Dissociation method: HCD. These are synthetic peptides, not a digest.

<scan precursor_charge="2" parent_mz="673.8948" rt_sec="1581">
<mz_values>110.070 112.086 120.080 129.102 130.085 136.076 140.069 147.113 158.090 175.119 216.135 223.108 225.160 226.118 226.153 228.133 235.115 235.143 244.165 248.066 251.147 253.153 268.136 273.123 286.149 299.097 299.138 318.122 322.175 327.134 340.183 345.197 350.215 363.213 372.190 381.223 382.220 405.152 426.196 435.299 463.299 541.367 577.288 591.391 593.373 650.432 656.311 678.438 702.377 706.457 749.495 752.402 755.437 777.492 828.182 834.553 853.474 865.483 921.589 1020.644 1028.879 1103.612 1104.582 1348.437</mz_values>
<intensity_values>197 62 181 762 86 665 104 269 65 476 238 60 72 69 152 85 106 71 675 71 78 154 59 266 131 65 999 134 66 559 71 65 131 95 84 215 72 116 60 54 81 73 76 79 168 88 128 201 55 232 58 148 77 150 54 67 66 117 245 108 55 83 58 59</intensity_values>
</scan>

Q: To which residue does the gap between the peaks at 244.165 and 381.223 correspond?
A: Measured gap 137.058 versus residue mass 137.059: a match to histidine (H).

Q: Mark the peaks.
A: 110.070 (H immonium), 129.102 (y1-H2O), 130.085 (y1-NH3), 136.076 (Y immonium), 147.113 (y1), 216.135 (int. SK), 226.153 (y2-H2O), 244.165 (y2), 251.147 (int. IH), 299.138 (a2), 327.134 (b2), 350.215 (int. VIH), 363.213 (y3-H2O), 381.223 (y3), 426.196 (b3), 463.299 (int. IVIH), 593.373 (y5), 706.457 (y6), 834.553 (y7), 853.474 (b7), 921.589 (y8), 1020.644 (y9), 1103.612 (b9)

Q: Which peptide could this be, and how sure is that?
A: YYVSKIVIHPK
Estimated confidence: 0.99
Other possibilities: n/a

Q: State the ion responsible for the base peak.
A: The peak at m/z 299.138 belongs to a2, i.e. the first 2 residues (YY), charge 1+, minus CO.